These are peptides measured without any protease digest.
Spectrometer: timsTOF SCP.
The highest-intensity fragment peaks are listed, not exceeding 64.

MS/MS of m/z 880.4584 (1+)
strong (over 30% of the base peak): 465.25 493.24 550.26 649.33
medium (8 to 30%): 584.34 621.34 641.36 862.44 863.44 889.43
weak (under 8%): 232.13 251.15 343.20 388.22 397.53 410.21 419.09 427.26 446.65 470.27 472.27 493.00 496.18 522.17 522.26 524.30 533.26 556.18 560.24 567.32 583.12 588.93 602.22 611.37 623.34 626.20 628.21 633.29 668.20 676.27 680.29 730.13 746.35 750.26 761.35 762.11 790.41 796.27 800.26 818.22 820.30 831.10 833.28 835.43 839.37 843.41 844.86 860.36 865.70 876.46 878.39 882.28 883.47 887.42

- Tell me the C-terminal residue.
  Valine, V.

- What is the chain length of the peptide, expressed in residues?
  Residue count: 9.

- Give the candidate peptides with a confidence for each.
  [Gln->pyro-Glu]-QQGPVGVNV, 0.99

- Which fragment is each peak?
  {"b6+": 550.26, "b7+": 649.33, "a5+": 465.25, "b5+": 493.24, "precursor-NH3+": 863.44, "y6+": 584.34, "y7+": 641.36, "a7+": 621.34, "precursor-H2O+": 862.44, "y4+": 388.22, "b8-NH3+": 746.35, "y6-NH3+": 567.32, "y2+": 232.13, "y5-NH3+": 470.27, "a6+": 522.26}

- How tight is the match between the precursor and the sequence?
  The m/z calculates to 880.4523, so the error is +6.9 ppm.